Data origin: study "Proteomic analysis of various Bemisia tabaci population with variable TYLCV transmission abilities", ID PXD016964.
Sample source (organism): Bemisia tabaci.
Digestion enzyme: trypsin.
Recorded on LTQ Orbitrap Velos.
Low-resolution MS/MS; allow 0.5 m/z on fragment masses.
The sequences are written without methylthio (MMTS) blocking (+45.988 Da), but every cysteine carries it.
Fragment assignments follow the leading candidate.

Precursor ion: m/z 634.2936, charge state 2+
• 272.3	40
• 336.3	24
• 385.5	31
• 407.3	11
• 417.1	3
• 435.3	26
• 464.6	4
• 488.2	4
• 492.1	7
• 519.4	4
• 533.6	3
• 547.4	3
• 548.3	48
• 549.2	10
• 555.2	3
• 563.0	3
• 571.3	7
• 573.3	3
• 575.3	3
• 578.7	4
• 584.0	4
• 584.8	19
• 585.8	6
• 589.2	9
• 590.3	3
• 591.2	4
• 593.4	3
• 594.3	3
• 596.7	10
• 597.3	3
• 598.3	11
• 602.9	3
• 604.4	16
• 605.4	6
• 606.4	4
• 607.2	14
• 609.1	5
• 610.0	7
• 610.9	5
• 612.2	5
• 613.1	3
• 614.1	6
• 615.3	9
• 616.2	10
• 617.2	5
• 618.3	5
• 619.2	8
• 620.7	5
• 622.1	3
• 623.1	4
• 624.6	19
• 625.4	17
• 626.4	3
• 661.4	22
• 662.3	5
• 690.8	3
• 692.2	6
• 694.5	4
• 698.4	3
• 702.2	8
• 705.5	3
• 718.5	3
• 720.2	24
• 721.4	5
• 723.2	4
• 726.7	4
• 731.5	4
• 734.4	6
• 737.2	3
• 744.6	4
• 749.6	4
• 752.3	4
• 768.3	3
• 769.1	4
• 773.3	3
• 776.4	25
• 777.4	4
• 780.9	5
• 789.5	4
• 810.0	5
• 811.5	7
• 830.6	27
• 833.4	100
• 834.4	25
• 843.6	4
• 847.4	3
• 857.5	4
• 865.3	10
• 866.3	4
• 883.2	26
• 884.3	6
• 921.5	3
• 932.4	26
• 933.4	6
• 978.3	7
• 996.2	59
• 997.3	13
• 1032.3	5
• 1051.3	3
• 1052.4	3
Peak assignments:
272.3 y2
336.3 b3
385.5 y3
435.3 b4
492.1 b5
548.3 y4
549.2 y4 13C
589.2 b6-H2O
590.3 b6-H2O 13C
607.2 b6
661.4 y5
662.3 y5 13C
702.2 b7-H2O
720.2 b7
721.4 b7 13C
776.4 y6
777.4 y6 13C
833.4 y7
834.4 y7 13C
865.3 b8-H2O
866.3 b8-H2O 13C
883.2 b8
884.3 b8 13C
932.4 y8
933.4 y8 13C
996.2 b9
997.3 b9 13C
Plausible peptides:
1. CGEVGDIYIPR (confidence 0.99)
PTMs: only the fixed ones; Monoisotopic mass: 1266.5737 Da; Bond coverage: 7 of 10; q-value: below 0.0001; Protein: RRM domain-containing protein (BEMITA_LOCUS4378, A0A9P0A5P2); Species: Bemisia tabaci; Residues whose order the peaks leave open: C1-E3, P10-R11